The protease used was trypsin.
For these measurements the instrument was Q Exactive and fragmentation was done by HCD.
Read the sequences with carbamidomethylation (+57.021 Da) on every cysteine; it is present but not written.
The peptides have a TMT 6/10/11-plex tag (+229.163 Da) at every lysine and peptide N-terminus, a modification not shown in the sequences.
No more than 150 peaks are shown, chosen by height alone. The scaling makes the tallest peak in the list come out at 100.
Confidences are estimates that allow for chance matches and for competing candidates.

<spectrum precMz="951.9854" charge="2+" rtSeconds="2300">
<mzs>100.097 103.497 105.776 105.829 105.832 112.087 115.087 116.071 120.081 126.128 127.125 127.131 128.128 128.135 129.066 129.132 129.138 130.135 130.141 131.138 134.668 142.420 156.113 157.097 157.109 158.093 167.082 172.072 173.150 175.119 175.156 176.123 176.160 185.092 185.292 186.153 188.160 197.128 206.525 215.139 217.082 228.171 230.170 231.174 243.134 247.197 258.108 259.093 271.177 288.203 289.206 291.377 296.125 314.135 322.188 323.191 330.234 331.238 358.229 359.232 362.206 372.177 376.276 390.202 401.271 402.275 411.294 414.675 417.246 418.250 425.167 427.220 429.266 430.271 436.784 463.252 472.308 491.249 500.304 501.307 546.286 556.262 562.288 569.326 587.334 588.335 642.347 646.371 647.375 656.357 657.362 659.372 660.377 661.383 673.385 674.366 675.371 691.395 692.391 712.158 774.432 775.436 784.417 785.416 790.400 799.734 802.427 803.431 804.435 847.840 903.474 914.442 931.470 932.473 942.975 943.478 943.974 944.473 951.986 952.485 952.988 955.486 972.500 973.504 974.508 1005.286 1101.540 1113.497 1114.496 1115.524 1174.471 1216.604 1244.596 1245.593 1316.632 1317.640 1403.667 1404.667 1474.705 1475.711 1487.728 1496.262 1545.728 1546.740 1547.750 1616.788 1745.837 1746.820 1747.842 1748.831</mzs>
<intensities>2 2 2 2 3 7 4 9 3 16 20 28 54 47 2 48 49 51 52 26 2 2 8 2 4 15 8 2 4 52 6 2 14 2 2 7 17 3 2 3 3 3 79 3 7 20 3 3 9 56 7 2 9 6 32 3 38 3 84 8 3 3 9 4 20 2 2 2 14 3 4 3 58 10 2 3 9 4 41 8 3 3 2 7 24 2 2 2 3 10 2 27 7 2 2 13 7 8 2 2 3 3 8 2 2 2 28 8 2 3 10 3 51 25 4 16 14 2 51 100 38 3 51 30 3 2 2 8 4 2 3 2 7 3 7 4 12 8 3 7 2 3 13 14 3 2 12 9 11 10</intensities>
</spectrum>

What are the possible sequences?
QAASSQEPSELEELR
Confidence: 99%

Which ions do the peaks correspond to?
175.119 is y1, 288.203 is y2, 417.246 is y3, 546.286 is y4, 659.372 is y5, 972.500 is y8, 1101.540 is y9, 1316.632 is y11, 1403.667 is y12, 1474.705 is y13, 1545.728 is y14, 358.229 is b1, 429.266 is b2, 500.304 is b3, 587.334 is b4, 674.366 is b5, 802.427 is b6, 931.470 is b7, 1244.596 is b10, 157.109 is y1-H2O, 158.093 is y1-NH3, 271.177 is y2-NH3, 642.347 is y5-NH3, 569.326 is b4-H2O, 656.357 is b5-H2O, 784.417 is b6-H2O, 914.442 is b7-NH3, 330.234 is a1, 401.271 is a2, 472.308 is a3, 646.371 is a5, 774.432 is a6, 903.474 is a7, 1216.604 is a10, 942.975 is parent-H2O++, 943.478 is parent-NH3++, 951.986 is parent++, 157.097 is internal-PS-CO, 167.082 is internal-PS-H2O, 185.092 is internal-PS, 215.139 is internal-EL-CO, 217.082 is internal-SE, 243.134 is internal-EL, 258.108 is internal-QE, 259.093 is internal-EE, 296.125 is internal-EPS-H2O, 314.135 is internal-EPS, 372.177 is internal-ELE, 427.220 is internal-PSEL, 556.262 is internal-PSELE, 112.087 is R-NH3 immonium, 230.170 is cleaved tag, 126.128 is reporter ion, 127.125 is reporter ion, 127.131 is reporter ion, 128.128 is reporter ion, 128.135 is reporter ion, 129.132 is reporter ion, 129.138 is reporter ion, 130.135 is reporter ion, 130.141 is reporter ion, 131.138 is reporter ion, 176.123 is y1 M+1, 231.174 is cleaved tag M+1, 289.206 is y2 M+1, 331.238 is a1 M+1, 359.232 is b1 M+1, 402.275 is a2 M+1, 418.250 is y3 M+1, 430.271 is b2 M+1, 501.307 is b3 M+1, 588.335 is b4 M+1, 657.362 is b5-H2O M+1, 660.377 is y5 M+1, 661.383 is y5 M+2, 675.371 is b5 M+1, 775.436 is a6 M+1, 785.416 is b6-H2O M+1, 803.431 is b6 M+1, 804.435 is b6 M+2, 932.473 is b7 M+1, 943.974 is parent-NH3++ M+1, 944.473 is parent-NH3++ M+2, 952.485 is parent++ M+1, 952.988 is parent++ M+2, 973.504 is y8 M+1, 974.508 is y8 M+2, 1245.593 is b10 M+1, 1317.640 is y11 M+1, 1404.667 is y12 M+1, 1546.740 is y14 M+1, 1547.750 is y14 M+2